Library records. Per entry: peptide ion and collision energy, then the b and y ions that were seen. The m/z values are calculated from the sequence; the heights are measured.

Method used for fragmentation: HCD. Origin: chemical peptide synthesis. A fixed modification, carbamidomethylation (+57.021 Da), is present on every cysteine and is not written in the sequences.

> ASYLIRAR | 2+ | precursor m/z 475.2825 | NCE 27
159.076	371 <b2>
175.119	1000 <y1>
246.156	306 <y2>
258.174	65 <y4++>
314.716	210 <y5++>
322.140	500 <b3>
396.248	774 <y6++>
402.257	226 <y3>
435.224	323 <b4>
439.764	823 <y7++>
515.341	403 <y4>
548.308	48 <b5>
628.425	242 <y5>
704.409	274 <b6>
775.446	484 <b7>
791.489	113 <y6>
878.521	32 <y7>

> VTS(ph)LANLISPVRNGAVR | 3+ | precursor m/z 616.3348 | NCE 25
175.119	50 <y1>
201.123	250 <b2>
368.122	60 <b3>
434.759	100 <y8++>
478.275	390 <y9++>
534.817	440 <y10++>
552.243	60 <b5>
591.359	190 <y11++>
648.381	740 <y12++>
683.899	1000 <y13++>
740.441	260 <y14++>
823.941	940 <y15++>
874.464	230 <y16++>

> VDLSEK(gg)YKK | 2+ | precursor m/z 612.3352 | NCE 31
147.113	250 <y1>
215.103	370 <b2>
275.208	100 <y2>
328.187	50 <b3>
415.219	60 <b4>
438.271	120 <y3>
448.745	140 <y6++>
505.287	730 <y7++>
562.801	630 <y8++>
680.409	200 <y4>
786.399	60 <b6>
809.452	340 <y5>
896.484	1000 <y6>
949.463	80 <b7>
1009.568	500 <y7>
1077.557	60 <b8>
1124.595	360 <y8>

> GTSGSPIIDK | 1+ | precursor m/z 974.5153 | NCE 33
147.113	80 <y1>
159.076	20 <b2>
246.108	20 <b3>
262.140	190 <y2>
303.130	20 <b4>
375.224	450 <y3>
390.162	170 <b5>
487.215	100 <b6>
488.308	30 <y4>
585.361	1000 <y5>
600.299	230 <b7>
672.393	100 <y6>
713.383	110 <b8>
729.414	80 <y7>
816.446	90 <y8>
828.410	60 <b9>
917.494	20 <y9>

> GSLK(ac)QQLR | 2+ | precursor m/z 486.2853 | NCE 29
145.061	50 <b2>
175.119	200 <y1>
258.145	40 <b3>
288.203	140 <y2>
357.716	230 <y5++>
399.229	30 <b7++>
414.259	240 <y6++>
416.262	240 <y3>
428.250	70 <b4>
457.775	30 <y7++>
544.320	1000 <y4>
714.426	790 <y5>
827.510	160 <y6>

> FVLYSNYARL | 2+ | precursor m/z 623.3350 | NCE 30
132.102	30 <y1>
247.144	910 <b2>
288.203	40 <y2>
359.240	60 <y3>
360.228	190 <b3>
443.725	30 <y7++>
500.267	20 <y8++>
522.303	70 <y4>
523.292	20 <b4>
636.346	160 <y5>
723.378	770 <y6>
886.442	910 <y7>
887.430	310 <b7>
999.526	1000 <y8>
1098.594	50 <y9>

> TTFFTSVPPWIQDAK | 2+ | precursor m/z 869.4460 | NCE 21
350.171	20 <b3>
461.235	20 <y4>
497.239	30 <b4>
574.320	10 <y5>
598.287	30 <b5>
685.319	20 <b6>
784.388	90 <b7>
857.452	20 <y7>
954.504	1000 <y8>
1053.573	50 <y9>
1140.605	80 <y10>
1241.652	70 <y11>
1388.721	30 <y12>

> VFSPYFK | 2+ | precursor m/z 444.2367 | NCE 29
147.113	150 <y1>
247.144	290 <b2>
277.652	50 <y4++>
294.181	420 <y2>
321.168	10 <y5++>
334.176	30 <b3>
457.245	150 <y3>
554.297	620 <y4>
641.329	1000 <y5>
788.398	530 <y6>